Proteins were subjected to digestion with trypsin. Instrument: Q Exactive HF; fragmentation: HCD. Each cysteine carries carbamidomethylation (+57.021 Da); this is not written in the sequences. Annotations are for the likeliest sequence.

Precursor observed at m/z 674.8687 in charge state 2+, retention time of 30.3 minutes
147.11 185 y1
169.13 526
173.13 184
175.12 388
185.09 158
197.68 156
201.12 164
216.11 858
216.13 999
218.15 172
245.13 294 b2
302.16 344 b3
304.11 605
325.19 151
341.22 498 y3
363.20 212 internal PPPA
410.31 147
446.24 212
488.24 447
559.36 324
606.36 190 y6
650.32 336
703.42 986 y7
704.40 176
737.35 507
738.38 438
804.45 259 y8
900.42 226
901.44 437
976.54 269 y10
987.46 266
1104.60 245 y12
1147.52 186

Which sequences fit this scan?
{"LMGATATPPPAPPK": "very strong"}

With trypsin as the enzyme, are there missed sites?
No missed cleavages.

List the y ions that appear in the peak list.
y1, y3, y6, y7, y8, y10 and y12.

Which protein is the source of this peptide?
UAP56-interacting factor (FYTTD1, Q17QU6), residues 8 to 21.

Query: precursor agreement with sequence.
With a calculated m/z of 674.8683, the error comes to +0.6 ppm.